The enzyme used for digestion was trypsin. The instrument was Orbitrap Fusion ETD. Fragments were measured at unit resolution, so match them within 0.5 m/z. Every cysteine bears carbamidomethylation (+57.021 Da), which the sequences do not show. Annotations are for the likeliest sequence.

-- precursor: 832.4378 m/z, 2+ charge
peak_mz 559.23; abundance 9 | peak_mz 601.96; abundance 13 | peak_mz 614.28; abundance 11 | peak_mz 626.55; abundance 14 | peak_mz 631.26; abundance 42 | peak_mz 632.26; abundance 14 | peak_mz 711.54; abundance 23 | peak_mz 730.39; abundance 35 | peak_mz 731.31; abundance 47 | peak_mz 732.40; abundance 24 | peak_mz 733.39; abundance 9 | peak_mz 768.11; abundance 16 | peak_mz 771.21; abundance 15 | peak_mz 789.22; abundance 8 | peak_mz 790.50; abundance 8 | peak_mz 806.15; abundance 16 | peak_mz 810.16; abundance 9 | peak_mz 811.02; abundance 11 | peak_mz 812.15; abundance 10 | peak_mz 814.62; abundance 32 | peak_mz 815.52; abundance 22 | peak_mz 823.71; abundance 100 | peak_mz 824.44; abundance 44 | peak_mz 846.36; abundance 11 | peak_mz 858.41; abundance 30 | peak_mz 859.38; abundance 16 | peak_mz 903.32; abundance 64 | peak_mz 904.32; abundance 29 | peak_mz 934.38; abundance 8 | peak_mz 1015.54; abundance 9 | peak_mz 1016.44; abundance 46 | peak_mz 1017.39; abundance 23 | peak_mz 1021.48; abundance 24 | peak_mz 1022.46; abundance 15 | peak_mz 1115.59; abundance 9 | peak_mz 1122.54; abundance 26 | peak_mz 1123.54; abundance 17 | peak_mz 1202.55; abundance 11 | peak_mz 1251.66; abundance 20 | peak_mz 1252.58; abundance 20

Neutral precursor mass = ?
1662.861 Da, obtained as 2 × (m/z − 1.00728).

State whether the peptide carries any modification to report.
No, nothing to report.

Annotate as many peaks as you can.
y5-NH3: 614.28
y10(2+): 626.55
y5: 631.26
y5 iso1: 632.26
y12(2+): 711.54
y6: 730.39
y13(2+): 768.11
precursor-H2O(2+): 823.71
y7: 858.41
y7 iso1: 859.38
b8: 934.38
b9-H2O: 1015.54
b9-NH3: 1016.44
b9-NH3 iso1: 1017.39
y8: 1021.48
y8 iso1: 1022.46
y9: 1122.54
y9 iso1: 1123.54
y10: 1251.66
y10 iso1: 1252.58

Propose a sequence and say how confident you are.
ELGIETYKVNVNER 99%